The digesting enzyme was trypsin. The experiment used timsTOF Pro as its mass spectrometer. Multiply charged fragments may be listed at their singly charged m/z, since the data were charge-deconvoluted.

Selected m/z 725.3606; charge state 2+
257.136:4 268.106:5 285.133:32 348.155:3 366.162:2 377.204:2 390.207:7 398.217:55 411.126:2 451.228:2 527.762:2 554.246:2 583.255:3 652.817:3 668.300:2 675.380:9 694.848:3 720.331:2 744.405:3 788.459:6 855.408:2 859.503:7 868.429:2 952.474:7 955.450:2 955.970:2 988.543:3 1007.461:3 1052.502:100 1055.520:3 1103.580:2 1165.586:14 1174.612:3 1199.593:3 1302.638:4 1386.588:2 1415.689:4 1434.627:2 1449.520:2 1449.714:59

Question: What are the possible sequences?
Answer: {"FHIPSTVYDSAGR": "99%"}

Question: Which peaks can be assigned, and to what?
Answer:
* 257.136 = a2+
* 285.133 = b2+
* 390.207 = y4+
* 398.217 = b3+
* 668.300 = y6+
* 868.429 = y8+
* 955.450 = y9+
* 1052.502 = y10+
* 1165.586 = y11+
* 1302.638 = y12+
* 1449.714 = precursor+

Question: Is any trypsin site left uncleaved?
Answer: No missed sites.

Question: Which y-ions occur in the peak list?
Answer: y4, y6, y8, y9, y10, y11 and y12.

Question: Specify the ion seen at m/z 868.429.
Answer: The peak at m/z 868.429 belongs to y8+, i.e. the last 8 residues (TVYDSAGR), charge 1+.

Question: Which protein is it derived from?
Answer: Leukocyte immunoglobulin-like receptor subfamily B member 5 (LILRB5, O75023), residues 83 to 95.